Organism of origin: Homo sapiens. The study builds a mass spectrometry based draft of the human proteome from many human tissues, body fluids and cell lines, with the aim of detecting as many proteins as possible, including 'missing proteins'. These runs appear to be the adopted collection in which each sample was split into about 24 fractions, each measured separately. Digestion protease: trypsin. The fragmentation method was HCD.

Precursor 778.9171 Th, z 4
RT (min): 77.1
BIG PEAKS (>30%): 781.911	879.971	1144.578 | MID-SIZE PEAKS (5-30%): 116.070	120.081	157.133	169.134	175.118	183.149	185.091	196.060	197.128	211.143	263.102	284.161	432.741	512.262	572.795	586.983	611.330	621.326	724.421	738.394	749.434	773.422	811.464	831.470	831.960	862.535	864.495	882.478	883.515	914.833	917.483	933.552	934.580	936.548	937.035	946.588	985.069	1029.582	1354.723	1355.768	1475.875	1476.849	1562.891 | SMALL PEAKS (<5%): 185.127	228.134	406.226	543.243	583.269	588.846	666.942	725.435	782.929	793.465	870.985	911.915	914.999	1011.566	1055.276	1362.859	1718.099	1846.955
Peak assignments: 175.118 y_1, 749.434 y_6, 933.552 y_8, 588.846 y_10(2+), 738.394 y_13(2+), 781.911 y_14(2+), 879.971 y_16(2+), 586.983 y_16(3+), 228.134 b_2, 512.262 b_4, 611.330 b_5, 724.421 b_6, 406.226 b_7(2+), 882.478 b_8, 1144.578 b_10, 572.795 b_10(2+), 621.326 b_11(2+), 1354.723 b_12, 432.741 b_8-18(2+), 157.133 AL-28 internal, 169.134 PV-28 internal, 183.149 PL-28 internal, 185.091 SP internal, 185.127 AL internal, 197.128 PV internal, 211.143 PL internal, 263.102 FD internal, 284.161 PVS internal, 543.243 PSDDK internal, 583.269 PVSPSD internal, 120.081 Imm-F
Leading candidate: VQFHVLSAFDPLPVSPSDDKALGYQLLR
Probability correct: 99%
Mods: none; Calculated monoisotopic mass: 3111.6393 Da; Intensity explained: 73%; Backbone bonds with an ion: 15 of 27; Precursor neutral mass: 3111.639 Da